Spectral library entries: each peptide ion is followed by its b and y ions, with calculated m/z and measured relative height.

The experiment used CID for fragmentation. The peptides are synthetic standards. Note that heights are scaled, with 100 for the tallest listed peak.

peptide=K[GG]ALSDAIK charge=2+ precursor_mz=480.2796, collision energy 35
147.113 9 y_1
257.653 3 b_4^2
260.197 9 y_2
314.182 30 b_2
315.166 5 b_5^2
323.692 1 y_6^2
331.234 30 y_3
350.685 2 b_6^2
359.211 6 y_7^2
407.227 2 b_7^2
427.266 34 b_3
446.261 12 y_4
514.298 3 b_4
533.293 42 y_5
629.325 20 b_5
646.377 100 y_6
700.362 16 b_6
717.414 25 y_7
813.446 37 b_7

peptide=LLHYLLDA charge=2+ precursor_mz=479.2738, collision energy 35
205.082 23 y_2
318.166 4 y_3
364.234 5 b_3
377.237 3 b_6^2
434.750 100 b_7^2
527.298 2 b_4
594.313 2 y_5
640.382 14 b_5
731.372 2 y_6
753.466 46 b_6
868.493 13 b_7

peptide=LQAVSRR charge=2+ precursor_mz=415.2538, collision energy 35
175.119 86 y_1
242.150 60 b_2
259.164 8 y_4^2
294.682 19 y_5^2
313.187 44 b_3
328.198 11 b_6^2
331.220 7 y_2
358.712 100 y_6^2
418.252 1 y_3
499.287 5 b_5
517.320 23 y_4
588.358 68 y_5
655.389 52 b_6
716.416 4 y_6

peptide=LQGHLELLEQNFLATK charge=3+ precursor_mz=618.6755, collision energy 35
242.150 5 b_2
248.160 23 y_2
319.198 48 y_3
339.682 2 b_6^2
347.200 2 y_6^2
396.224 27 b_7^2
411.229 21 y_7^2
432.282 42 y_4
436.230 3 b_4
452.766 70 b_8^2
475.751 34 y_8^2
517.287 99 b_9^2
532.293 23 y_9^2
549.314 8 b_5
579.350 52 y_5
581.317 95 b_10^2
588.835 18 y_10^2
638.338 42 b_11^2
653.356 1 y_11^2
678.357 35 b_6
693.393 87 y_6
709.898 5 y_12^2
711.872 51 b_12^2
768.414 69 b_13^2
791.441 75 b_7
803.933 97 b_14^2
806.938 33 y_14^2
821.452 100 y_7
854.457 64 b_15^2
870.968 9 y_15^2
904.525 65 b_8
950.494 98 y_8
1033.568 26 b_9
1063.578 7 y_9
1176.662 2 y_10

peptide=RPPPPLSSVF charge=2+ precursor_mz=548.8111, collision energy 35
166.086 3 y_1
254.161 18 b_2
265.155 6 y_2
416.737 27 b_8^2
448.267 12 b_4
466.272 100 b_9^2
658.404 6 b_6
745.436 6 b_7
832.468 21 b_8
843.461 15 y_8
931.536 18 b_9

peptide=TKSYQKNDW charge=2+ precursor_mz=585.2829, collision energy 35
205.097 7 y_1
230.150 31 b_2
317.182 3 b_3
320.124 10 y_2
425.725 7 b_7^2
434.167 7 y_3
470.712 3 y_7^2
480.245 10 b_4
483.238 100 b_8^2
534.759 10 y_8^2
562.262 76 y_4
608.304 7 b_5
690.321 14 y_5
736.399 24 b_6
850.442 24 b_7
853.384 14 y_6
940.416 90 y_7
965.469 21 b_8

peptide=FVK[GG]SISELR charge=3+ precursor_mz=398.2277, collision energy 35
175.119 4 y_1
245.145 2 b_3^2
247.144 9 b_2
252.642 41 y_4^2
288.203 30 y_2
309.184 8 y_5^2
345.203 32 b_5^2
352.701 3 y_6^2
388.719 22 b_6^2
417.246 30 y_3
453.240 4 b_7^2
473.769 32 y_7^2
489.282 11 b_3
504.278 100 y_4
523.304 3 y_8^2
576.314 7 b_4
617.362 2 y_5
689.398 14 b_5
776.430 2 b_6

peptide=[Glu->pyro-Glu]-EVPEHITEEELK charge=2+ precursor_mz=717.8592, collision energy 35
260.197 10 y_2
389.239 3 y_3
499.761 35 y_8^2
518.282 11 y_4
564.283 2 y_9^2
574.262 31 b_5
612.809 100 y_10^2
647.325 7 y_5
687.346 23 b_6
748.372 56 y_6
788.394 4 b_7
861.456 36 y_7
917.436 9 b_8
998.515 17 y_8
1046.479 10 b_9
1127.558 4 y_9
1175.521 31 b_10
1224.611 2 y_10
1288.606 11 b_11

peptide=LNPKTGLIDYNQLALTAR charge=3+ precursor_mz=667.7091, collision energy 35
227.145 1 b_4^2
246.156 7 y_2
277.668 1 b_5^2
322.708 3 y_6^2
347.204 29 y_3
362.721 1 b_7^2
386.737 5 y_7^2
419.263 1 b_8^2
443.759 6 y_8^2
453.282 3 b_4
460.288 55 y_4
476.777 6 b_9^2
525.291 8 y_9^2
531.325 100 y_5
554.330 3 b_5
558.308 13 b_10^2
582.804 6 y_10^2
611.351 4 b_6
615.330 14 b_11^2
639.346 8 y_11^2
644.409 57 y_6
679.359 41 b_12^2
695.888 1 y_12^2
724.435 12 b_7
735.901 46 b_13^2
771.420 43 b_14^2
772.468 21 y_7
774.923 2 y_14^2
827.962 14 b_15^2
837.519 17 b_8
838.970 7 y_15^2
878.486 11 b_16^2
886.510 18 y_8
887.497 10 y_16^2
914.004 8 b_17^2
944.518 2 y_17^2
952.546 12 b_9
1049.574 6 y_9
1115.609 7 b_10
1164.601 4 y_10
1229.652 3 b_11
1357.711 1 b_12

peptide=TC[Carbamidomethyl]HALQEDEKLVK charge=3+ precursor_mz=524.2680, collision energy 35
244.184 1 y_4^2
246.181 3 y_2
262.086 9 b_2
308.705 6 y_5^2
356.166 2 b_6^2
359.265 3 y_3
366.219 4 y_6^2
399.145 7 b_3
430.740 2 y_7^2
470.182 7 b_4
478.201 2 b_8^2
487.360 5 y_4
494.769 5 y_8^2
551.311 5 y_9^2
583.266 8 b_5
586.830 11 y_10^2
606.769 5 b_10^2
616.403 5 y_5
655.359 100 y_11^2
663.311 12 b_11^2
711.324 4 b_6
712.846 10 b_12^2
731.430 8 y_6
735.375 5 y_12^2
840.367 3 b_7
860.472 9 y_7
955.394 5 b_8
988.531 2 y_8
1084.436 2 b_9
1101.615 3 y_9

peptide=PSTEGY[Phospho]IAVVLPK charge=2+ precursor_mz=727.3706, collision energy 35
244.166 44 y_2
286.140 7 b_3
357.250 65 y_3
370.257 2 y_7^2
415.182 24 b_4
456.318 39 y_4
472.204 4 b_5
491.772 2 y_8^2
520.283 8 y_9^2
555.386 23 y_5
584.804 8 y_10^2
626.424 79 y_6
635.328 31 y_11^2
678.844 16 y_12^2
715.233 41 b_6
739.508 26 y_7
828.318 16 b_7
899.355 23 b_8
982.537 26 y_8
998.423 49 b_9
1039.559 100 y_9
1097.491 79 b_10
1168.601 6 y_10
1210.576 87 b_11
1269.649 30 y_11
1307.628 6 b_12
1356.681 11 y_12

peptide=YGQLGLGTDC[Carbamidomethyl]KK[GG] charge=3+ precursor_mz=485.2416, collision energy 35
221.092 26 b_2
261.156 12 y_1
275.144 24 y_3^2
332.658 20 y_4^2
349.151 55 b_3
383.182 37 y_5^2
389.251 8 y_2
411.692 87 y_6^2
462.235 53 b_4
468.234 25 y_7^2
496.745 100 y_8^2
519.256 23 b_5
549.281 34 y_3
553.287 61 y_9^2
597.285 5 b_11^2
617.316 56 y_10^2
632.340 39 b_6
645.827 40 y_11^2
664.308 44 y_4
689.362 11 b_7
765.356 10 y_5
790.409 2 b_8
822.377 19 y_6
905.436 8 b_9
992.483 1 y_8

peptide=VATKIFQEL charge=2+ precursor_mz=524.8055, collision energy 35
171.113 19 b_2
261.145 19 y_2
272.160 6 b_3
389.203 30 y_3
394.737 3 b_7^2
400.255 12 b_4
439.753 8 y_7^2
459.258 100 b_8^2
475.271 3 y_8^2
513.340 30 b_5
536.271 19 y_4
649.356 20 y_5
660.408 48 b_6
777.451 11 y_6
788.466 83 b_7
878.498 89 y_7
917.509 55 b_8
949.535 8 y_8

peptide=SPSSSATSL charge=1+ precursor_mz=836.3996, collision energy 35
272.124 5 b_3
320.182 4 y_3
359.156 12 b_4
391.219 3 y_4
446.188 31 b_5
478.251 12 y_5
517.225 71 b_6
565.283 36 y_6
618.273 100 b_7
652.315 49 y_7
705.305 57 b_8
749.368 11 y_8